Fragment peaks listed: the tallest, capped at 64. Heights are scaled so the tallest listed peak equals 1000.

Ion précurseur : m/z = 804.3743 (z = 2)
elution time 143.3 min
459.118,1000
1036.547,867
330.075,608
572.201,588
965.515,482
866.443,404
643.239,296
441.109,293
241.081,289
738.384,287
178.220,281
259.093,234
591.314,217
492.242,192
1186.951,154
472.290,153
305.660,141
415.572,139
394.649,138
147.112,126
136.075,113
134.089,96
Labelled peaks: [(459.118, "b4"), (1036.547, "y9"), (330.075, "b3"), (572.201, "b5"), (965.515, "y8"), (866.443, "y7"), (643.239, "b6"), (441.109, "b4-H2O"), (241.081, "int EE-H2O"), (738.384, "y6"), (259.093, "int EE"), (591.314, "y5"), (492.242, "y4"), (147.112, "y1")]
Proposed sequence: C[+39.9949]GEEIAVQFVDMVK 70%

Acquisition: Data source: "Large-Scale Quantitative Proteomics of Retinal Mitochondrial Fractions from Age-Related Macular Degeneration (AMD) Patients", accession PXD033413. The origin of the sample is Homo sapiens. Enzyme: trypsin. Analysis was carried out on Orbitrap Fusion Lumos.